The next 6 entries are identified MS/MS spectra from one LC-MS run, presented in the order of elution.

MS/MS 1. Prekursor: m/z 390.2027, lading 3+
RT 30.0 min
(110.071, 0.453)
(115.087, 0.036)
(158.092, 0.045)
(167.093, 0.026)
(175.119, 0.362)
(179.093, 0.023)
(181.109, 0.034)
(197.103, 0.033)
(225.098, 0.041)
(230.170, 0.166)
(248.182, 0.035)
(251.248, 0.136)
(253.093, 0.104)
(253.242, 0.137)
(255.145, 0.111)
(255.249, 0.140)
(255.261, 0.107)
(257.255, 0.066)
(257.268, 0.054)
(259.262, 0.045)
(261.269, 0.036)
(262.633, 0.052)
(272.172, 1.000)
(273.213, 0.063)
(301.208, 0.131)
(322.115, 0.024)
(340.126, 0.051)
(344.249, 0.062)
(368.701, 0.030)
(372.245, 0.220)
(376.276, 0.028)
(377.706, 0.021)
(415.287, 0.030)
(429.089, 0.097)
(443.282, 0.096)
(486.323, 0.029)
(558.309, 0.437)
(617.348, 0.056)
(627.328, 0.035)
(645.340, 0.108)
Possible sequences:
  [TMT6plex]-AAADSHDPR (prob. 0.99)
Peak labels:
(110.071, 0.453) "immonium H"
(115.087, 0.036) "?"
(158.092, 0.045) "y1-NH3"
(167.093, 0.026) "?"
(175.119, 0.362) "y1"
(179.093, 0.023) "?"
(181.109, 0.034) "?"
(197.103, 0.033) "internal SH-CO"
(225.098, 0.041) "internal SH"
(230.170, 0.166) "tag ion"
(248.182, 0.035) "?"
(251.248, 0.136) "?"
(253.093, 0.104) "internal HD"
(253.242, 0.137) "?"
(255.145, 0.111) "y2-NH3"
(255.249, 0.140) "?"
(255.261, 0.107) "?"
(257.255, 0.066) "?"
(257.268, 0.054) "?"
(259.262, 0.045) "?"
(261.269, 0.036) "?"
(262.633, 0.052) "y4++"
(272.172, 1.000) "y2"
(273.213, 0.063) "a1"
(301.208, 0.131) "b1"
(322.115, 0.024) "internal DSH-H2O"
(340.126, 0.051) "internal DSH"
(344.249, 0.062) "a2"
(368.701, 0.030) "?"
(372.245, 0.220) "b2"
(376.276, 0.028) "?"
(377.706, 0.021) "?"
(415.287, 0.030) "a3"
(429.089, 0.097) "?"
(443.282, 0.096) "b3"
(486.323, 0.029) "?"
(558.309, 0.437) "b4"
(617.348, 0.056) "a5"
(627.328, 0.035) "b5-H2O"
(645.340, 0.108) "b5"

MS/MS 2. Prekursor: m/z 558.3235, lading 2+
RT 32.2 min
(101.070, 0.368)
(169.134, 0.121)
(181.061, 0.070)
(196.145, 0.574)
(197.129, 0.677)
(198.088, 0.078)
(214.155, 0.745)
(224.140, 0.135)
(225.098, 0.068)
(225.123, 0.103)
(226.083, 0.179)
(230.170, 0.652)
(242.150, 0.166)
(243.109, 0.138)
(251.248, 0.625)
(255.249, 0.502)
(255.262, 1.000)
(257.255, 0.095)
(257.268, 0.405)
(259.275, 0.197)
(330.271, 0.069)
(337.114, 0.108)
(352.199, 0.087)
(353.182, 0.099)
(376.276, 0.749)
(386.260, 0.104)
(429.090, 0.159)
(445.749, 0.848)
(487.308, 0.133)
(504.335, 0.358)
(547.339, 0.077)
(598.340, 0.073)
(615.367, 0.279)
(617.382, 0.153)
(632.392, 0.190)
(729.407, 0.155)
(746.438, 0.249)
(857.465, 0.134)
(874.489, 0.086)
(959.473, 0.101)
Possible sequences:
  QIQNQQK[TMT6plex] (prob. 0.99)
Peak labels:
(101.070, 0.368) "a1"
(169.134, 0.121) "?"
(181.061, 0.070) "?"
(196.145, 0.574) "?"
(197.129, 0.677) "?"
(198.088, 0.078) "?"
(214.155, 0.745) "a2"
(224.140, 0.135) "b2-H2O"
(225.098, 0.068) "?"
(225.123, 0.103) "b2-NH3"
(226.083, 0.179) "?"
(230.170, 0.652) "tag ion"
(242.150, 0.166) "b2"
(243.109, 0.138) "?"
(251.248, 0.625) "?"
(255.249, 0.502) "?"
(255.262, 1.000) "?"
(257.255, 0.095) "?"
(257.268, 0.405) "?"
(259.275, 0.197) "?"
(330.271, 0.069) "?"
(337.114, 0.108) "?"
(352.199, 0.087) "b3-H2O"
(353.182, 0.099) "b3-NH3"
(376.276, 0.749) "y1"
(386.260, 0.104) "?"
(429.090, 0.159) "?"
(445.749, 0.848) "?"
(487.308, 0.133) "y2-NH3"
(504.335, 0.358) "y2"
(547.339, 0.077) "?"
(598.340, 0.073) "?"
(615.367, 0.279) "y3-NH3"
(617.382, 0.153) "?"
(632.392, 0.190) "y3"
(729.407, 0.155) "y4-NH3"
(746.438, 0.249) "y4"
(857.465, 0.134) "y5-NH3"
(874.489, 0.086) "y5"
(959.473, 0.101) "?"

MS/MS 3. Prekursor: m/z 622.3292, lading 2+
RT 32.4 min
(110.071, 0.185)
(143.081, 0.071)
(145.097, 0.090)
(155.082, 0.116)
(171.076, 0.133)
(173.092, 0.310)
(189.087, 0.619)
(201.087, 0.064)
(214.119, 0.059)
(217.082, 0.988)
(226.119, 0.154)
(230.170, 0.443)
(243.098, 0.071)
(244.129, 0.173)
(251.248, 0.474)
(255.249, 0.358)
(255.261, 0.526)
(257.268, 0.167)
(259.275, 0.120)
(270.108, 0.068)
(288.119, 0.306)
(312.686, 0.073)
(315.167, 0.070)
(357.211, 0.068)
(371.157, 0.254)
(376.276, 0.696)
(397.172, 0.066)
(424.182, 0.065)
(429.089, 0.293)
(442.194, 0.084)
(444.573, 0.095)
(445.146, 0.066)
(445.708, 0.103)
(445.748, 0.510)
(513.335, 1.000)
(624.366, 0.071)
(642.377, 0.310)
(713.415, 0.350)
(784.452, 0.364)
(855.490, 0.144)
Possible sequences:
  SEATAAAEHK[TMT6plex] (prob. 0.99)
Peak labels:
(110.071, 0.185) "immonium H"
(143.081, 0.071) "internal AA"
(145.097, 0.090) "internal AT-CO"
(155.082, 0.116) "internal AT-H2O"
(171.076, 0.133) "?"
(173.092, 0.310) "internal AT"
(189.087, 0.619) "a2"
(201.087, 0.064) "internal EA"
(214.119, 0.059) "internal AAA"
(217.082, 0.988) "b2"
(226.119, 0.154) "internal ATA-H2O"
(230.170, 0.443) "tag ion"
(243.098, 0.071) "?"
(244.129, 0.173) "internal ATA"
(251.248, 0.474) "?"
(255.249, 0.358) "?"
(255.261, 0.526) "?"
(257.268, 0.167) "?"
(259.275, 0.120) "?"
(270.108, 0.068) "b3-H2O"
(288.119, 0.306) "b3"
(312.686, 0.073) "?"
(315.167, 0.070) "internal ATAA"
(357.211, 0.068) "?"
(371.157, 0.254) "b4-H2O"
(376.276, 0.696) "y1"
(397.172, 0.066) "?"
(424.182, 0.065) "?"
(429.089, 0.293) "?"
(442.194, 0.084) "b5-H2O"
(444.573, 0.095) "?"
(445.146, 0.066) "?"
(445.708, 0.103) "?"
(445.748, 0.510) "?"
(513.335, 1.000) "y2"
(624.366, 0.071) "y3-H2O"
(642.377, 0.310) "y3"
(713.415, 0.350) "y4"
(784.452, 0.364) "y5"
(855.490, 0.144) "y6"

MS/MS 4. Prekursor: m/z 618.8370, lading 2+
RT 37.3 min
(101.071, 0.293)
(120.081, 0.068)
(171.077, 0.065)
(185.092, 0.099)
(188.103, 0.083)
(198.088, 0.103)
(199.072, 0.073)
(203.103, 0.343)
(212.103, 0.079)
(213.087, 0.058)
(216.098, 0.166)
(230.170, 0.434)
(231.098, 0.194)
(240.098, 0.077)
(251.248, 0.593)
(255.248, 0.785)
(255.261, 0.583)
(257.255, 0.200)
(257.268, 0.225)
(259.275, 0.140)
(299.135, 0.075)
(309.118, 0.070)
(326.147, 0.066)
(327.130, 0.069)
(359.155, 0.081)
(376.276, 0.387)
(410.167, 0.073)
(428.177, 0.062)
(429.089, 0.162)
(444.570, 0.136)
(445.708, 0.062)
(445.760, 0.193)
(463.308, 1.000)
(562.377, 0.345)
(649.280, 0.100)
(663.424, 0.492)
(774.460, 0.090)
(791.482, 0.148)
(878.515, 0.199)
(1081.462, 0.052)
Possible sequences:
  TEQSQTVSK[TMT6plex] (prob. 0.99)
Peak labels:
(101.071, 0.293) "immonium Q"
(120.081, 0.068) "?"
(171.077, 0.065) "?"
(185.092, 0.099) "?"
(188.103, 0.083) "?"
(198.088, 0.103) "?"
(199.072, 0.073) "?"
(203.103, 0.343) "a2"
(212.103, 0.079) "?"
(213.087, 0.058) "b2-H2O"
(216.098, 0.166) "?"
(230.170, 0.434) "tag ion"
(231.098, 0.194) "b2"
(240.098, 0.077) "?"
(251.248, 0.593) "?"
(255.248, 0.785) "?"
(255.261, 0.583) "?"
(257.255, 0.200) "?"
(257.268, 0.225) "?"
(259.275, 0.140) "?"
(299.135, 0.075) "?"
(309.118, 0.070) "?"
(326.147, 0.066) "?"
(327.130, 0.069) "?"
(359.155, 0.081) "b3"
(376.276, 0.387) "y1"
(410.167, 0.073) "?"
(428.177, 0.062) "b4-H2O"
(429.089, 0.162) "?"
(444.570, 0.136) "?"
(445.708, 0.062) "?"
(445.760, 0.193) "?"
(463.308, 1.000) "y2"
(562.377, 0.345) "y3"
(649.280, 0.100) "?"
(663.424, 0.492) "y4"
(774.460, 0.090) "y5-NH3"
(791.482, 0.148) "y5"
(878.515, 0.199) "y6"
(1081.462, 0.052) "?"

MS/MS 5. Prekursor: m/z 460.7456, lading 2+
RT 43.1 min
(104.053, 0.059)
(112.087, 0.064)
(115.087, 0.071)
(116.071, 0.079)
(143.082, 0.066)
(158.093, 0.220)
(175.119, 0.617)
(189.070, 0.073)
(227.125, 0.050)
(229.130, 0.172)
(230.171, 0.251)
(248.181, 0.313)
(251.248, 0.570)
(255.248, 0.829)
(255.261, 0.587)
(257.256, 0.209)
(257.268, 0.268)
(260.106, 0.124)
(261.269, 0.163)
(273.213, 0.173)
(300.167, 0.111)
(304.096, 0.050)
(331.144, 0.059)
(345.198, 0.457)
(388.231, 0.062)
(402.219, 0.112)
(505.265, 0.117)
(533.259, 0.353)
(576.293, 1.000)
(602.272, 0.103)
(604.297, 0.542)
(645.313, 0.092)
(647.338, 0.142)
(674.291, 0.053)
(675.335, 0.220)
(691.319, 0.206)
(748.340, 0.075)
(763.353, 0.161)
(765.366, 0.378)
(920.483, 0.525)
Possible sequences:
  [TMT6plex]-N[Deamidated]GMAAAR (prob. 0.99)
Peak labels:
(104.053, 0.059) "immonium M"
(112.087, 0.064) "immonium R-NH3"
(115.087, 0.071) "internal AA-CO"
(116.071, 0.079) "?"
(143.082, 0.066) "internal AA"
(158.093, 0.220) "y1-NH3"
(175.119, 0.617) "y1"
(189.070, 0.073) "internal GM"
(227.125, 0.050) "?"
(229.130, 0.172) "y2-NH3"
(230.171, 0.251) "tag ion"
(248.181, 0.313) "?"
(251.248, 0.570) "?"
(255.248, 0.829) "?"
(255.261, 0.587) "?"
(257.256, 0.209) "?"
(257.268, 0.268) "?"
(260.106, 0.124) "internal GMA"
(261.269, 0.163) "?"
(273.213, 0.173) "?"
(300.167, 0.111) "y3-NH3"
(304.096, 0.050) "?"
(331.144, 0.059) "internal GMAA"
(345.198, 0.457) "b1"
(388.231, 0.062) "y4"
(402.219, 0.112) "b2"
(505.265, 0.117) "a3"
(533.259, 0.353) "b3"
(576.293, 1.000) "y6"
(602.272, 0.103) "?"
(604.297, 0.542) "b4"
(645.313, 0.092) "?"
(647.338, 0.142) "a5"
(674.291, 0.053) "?"
(675.335, 0.220) "b5"
(691.319, 0.206) "?"
(748.340, 0.075) "?"
(763.353, 0.161) "?"
(765.366, 0.378) "?"
(920.483, 0.525) "parent"

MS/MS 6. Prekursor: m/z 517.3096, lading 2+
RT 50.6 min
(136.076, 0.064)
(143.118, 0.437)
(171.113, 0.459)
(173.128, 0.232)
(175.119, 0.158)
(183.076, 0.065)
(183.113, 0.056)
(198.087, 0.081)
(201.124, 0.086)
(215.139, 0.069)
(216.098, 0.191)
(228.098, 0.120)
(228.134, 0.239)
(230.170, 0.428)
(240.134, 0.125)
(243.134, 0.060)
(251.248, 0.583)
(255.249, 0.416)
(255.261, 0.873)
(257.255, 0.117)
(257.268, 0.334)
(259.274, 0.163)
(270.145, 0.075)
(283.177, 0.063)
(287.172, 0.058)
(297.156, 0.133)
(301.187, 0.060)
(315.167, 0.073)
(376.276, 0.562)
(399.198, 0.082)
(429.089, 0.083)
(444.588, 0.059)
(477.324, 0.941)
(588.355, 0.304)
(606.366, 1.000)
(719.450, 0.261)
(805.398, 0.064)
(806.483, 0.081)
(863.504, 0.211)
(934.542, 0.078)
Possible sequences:
  VAGSLETK[TMT6plex] (prob. 0.99)
Peak labels:
(136.076, 0.064) "?"
(143.118, 0.437) "a2"
(171.113, 0.459) "b2"
(173.128, 0.232) "internal SL-CO"
(175.119, 0.158) "?"
(183.076, 0.065) "?"
(183.113, 0.056) "internal SL-H2O"
(198.087, 0.081) "internal AGS-H2O"
(201.124, 0.086) "internal SL"
(215.139, 0.069) "internal LE-CO"
(216.098, 0.191) "internal AGS"
(228.098, 0.120) "?"
(228.134, 0.239) "b3"
(230.170, 0.428) "tag ion"
(240.134, 0.125) "?"
(243.134, 0.060) "internal LE"
(251.248, 0.583) "?"
(255.249, 0.416) "?"
(255.261, 0.873) "?"
(257.255, 0.117) "?"
(257.268, 0.334) "?"
(259.274, 0.163) "?"
(270.145, 0.075) "?"
(283.177, 0.063) "?"
(287.172, 0.058) "a4"
(297.156, 0.133) "b4-H2O"
(301.187, 0.060) "?"
(315.167, 0.073) "b4"
(376.276, 0.562) "y1"
(399.198, 0.082) "?"
(429.089, 0.083) "?"
(444.588, 0.059) "?"
(477.324, 0.941) "y2"
(588.355, 0.304) "y3-H2O"
(606.366, 1.000) "y3"
(719.450, 0.261) "y4"
(805.398, 0.064) "?"
(806.483, 0.081) "y5"
(863.504, 0.211) "y6"
(934.542, 0.078) "y7"

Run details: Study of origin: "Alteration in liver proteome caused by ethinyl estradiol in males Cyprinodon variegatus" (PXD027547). The specimen is from Cyprinodon variegatus. The study asks how the synthetic estrogen ethinyl estradiol changes the liver proteome of adult male sheepshead minnow. Fish were exposed to 100 ng/L ethinyl estradiol or a DMSO solvent control for 7 days. Five pools per treatment, each of three fish, were labelled in one TMT10-plex set and split into 8 fractions. Sample details: run type: fraction series; material: liver; sex: male; TMT mix: 5 ethinyl estradiol 100 ng/L pools and 5 solvent control (DMSO) pools; time: 7 days exposure. enzyme=trypsin. Instrument used: LTQ Orbitrap Elite.